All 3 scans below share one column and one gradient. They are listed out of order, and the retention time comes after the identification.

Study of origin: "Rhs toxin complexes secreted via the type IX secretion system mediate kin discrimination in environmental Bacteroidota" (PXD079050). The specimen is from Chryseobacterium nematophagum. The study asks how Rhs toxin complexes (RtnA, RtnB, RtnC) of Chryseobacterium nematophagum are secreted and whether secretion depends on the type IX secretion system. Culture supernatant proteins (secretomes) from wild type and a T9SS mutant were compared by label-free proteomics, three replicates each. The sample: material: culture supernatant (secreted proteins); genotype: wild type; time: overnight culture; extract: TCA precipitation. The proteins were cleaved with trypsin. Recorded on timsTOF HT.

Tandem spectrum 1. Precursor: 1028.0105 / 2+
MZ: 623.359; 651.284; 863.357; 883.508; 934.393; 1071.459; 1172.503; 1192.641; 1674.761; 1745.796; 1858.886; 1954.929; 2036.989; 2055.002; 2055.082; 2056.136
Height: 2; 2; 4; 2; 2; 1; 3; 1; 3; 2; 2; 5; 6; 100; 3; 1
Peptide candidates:
1. VPLAGNAFITHAPDNC(cam)TEK	99%
Assignments: 651.284 y5; 863.357 y7; 934.393 y8; 1071.459 y9; 1172.503 y10; 1674.761 y15; 1745.796 y16; 1858.886 y17; 623.359 b7; 883.508 b9; 1192.641 b12; 2055.002 prec
RT (min): 34.9

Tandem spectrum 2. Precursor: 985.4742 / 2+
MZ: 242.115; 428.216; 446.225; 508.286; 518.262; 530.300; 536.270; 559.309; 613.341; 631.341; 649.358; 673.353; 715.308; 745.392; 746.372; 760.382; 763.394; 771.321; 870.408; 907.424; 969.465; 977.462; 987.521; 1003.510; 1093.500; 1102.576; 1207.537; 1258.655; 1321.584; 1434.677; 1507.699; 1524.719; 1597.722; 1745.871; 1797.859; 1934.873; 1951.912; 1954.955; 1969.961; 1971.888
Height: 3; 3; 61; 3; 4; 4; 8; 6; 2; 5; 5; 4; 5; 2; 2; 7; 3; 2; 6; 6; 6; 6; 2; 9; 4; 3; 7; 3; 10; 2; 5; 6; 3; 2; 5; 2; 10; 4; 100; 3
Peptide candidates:
1. ATSIYLNNWM(ox)SNIPDSK	99%
Assignments: 446.225 y4; 559.309 y5; 673.353 y6; 760.382 y7; 907.424 y8; 1093.500 y9; 1207.537 y10; 1321.584 y11; 1434.677 y12; 1597.722 y13; 1797.859 y15; 536.270 b5; 649.358 b6; 763.394 b7; 1524.719 b13; 428.216 y4-H2O; 242.115 b3-H2O; 518.262 b5-H2O; 631.341 b6-H2O; 745.392 b7-H2O; 746.372 b7-NH3; 1507.699 b13-NH3
RT (min): 43.5

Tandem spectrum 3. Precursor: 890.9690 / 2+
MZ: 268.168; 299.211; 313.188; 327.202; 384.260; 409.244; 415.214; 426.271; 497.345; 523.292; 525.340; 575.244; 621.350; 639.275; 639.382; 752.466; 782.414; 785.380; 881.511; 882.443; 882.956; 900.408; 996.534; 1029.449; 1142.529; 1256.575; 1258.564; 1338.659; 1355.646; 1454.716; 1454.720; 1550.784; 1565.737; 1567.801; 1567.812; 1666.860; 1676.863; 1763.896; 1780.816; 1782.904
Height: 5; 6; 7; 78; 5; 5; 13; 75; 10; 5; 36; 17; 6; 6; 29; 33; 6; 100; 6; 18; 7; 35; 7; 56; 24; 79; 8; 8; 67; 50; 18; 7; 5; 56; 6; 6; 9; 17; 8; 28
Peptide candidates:
1. NVIVVNIEDPIC(cam)HMK	99%
Assignments: 415.214 y3; 575.244 y4; 785.380 y6; 900.408 y7; 1029.449 y8; 1142.529 y9; 1256.575 y10; 1355.646 y11; 1454.716 y12; 1567.801 y13; 1666.860 y14; 327.202 b3; 426.271 b4; 525.340 b5; 639.382 b6; 752.466 b7; 881.511 b8; 996.534 b9; 1550.784 y13-NH3; 409.244 b4-NH3; 299.211 a3; 497.345 a5; 882.443 prec-NH3++; 313.188 int(VVN); 639.275 int(PIC(cam)HM)
RT (min): 45.6